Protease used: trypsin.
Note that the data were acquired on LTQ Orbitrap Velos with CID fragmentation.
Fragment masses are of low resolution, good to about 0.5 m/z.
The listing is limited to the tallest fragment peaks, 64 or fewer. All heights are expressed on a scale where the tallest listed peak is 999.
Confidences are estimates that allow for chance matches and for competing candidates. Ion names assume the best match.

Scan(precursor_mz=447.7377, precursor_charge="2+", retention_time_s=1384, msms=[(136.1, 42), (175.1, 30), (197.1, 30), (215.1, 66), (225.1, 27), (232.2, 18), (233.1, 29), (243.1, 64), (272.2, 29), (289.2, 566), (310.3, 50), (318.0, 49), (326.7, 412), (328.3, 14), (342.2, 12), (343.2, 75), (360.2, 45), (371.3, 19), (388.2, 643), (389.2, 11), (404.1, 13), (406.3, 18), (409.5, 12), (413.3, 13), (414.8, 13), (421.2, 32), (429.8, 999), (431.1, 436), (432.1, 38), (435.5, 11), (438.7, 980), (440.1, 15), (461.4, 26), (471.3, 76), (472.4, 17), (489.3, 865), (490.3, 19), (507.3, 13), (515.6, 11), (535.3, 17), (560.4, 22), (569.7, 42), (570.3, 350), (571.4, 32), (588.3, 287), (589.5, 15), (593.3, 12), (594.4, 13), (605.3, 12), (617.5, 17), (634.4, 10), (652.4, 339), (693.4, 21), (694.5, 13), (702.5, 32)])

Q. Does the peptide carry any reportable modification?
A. No.

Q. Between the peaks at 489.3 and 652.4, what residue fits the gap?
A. Peak-to-peak difference 163.1; matches tyrosine (Y), residue mass 163.1.

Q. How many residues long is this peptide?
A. 7 residues.

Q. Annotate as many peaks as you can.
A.
175.1  y1
289.2  y2
388.2  y3
489.3  y4
652.4  y5
326.7  y5++
243.1  b2
272.2  y2-NH3
471.3  y4-H2O
225.1  b2-H2O
588.3  b5-H2O
702.5  b6-H2O
215.1  a2
438.7  prec-H2O++
136.1  imm. Y
389.2  y3 isotope
472.4  y4-H2O isotope
490.3  y4 isotope
589.5  b5-H2O isotope

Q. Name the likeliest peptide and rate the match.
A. EIYTVNR, 99%

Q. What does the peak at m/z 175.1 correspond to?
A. The peak at m/z 175.1 comes from y1, that is, the last residue (R), charge 1+.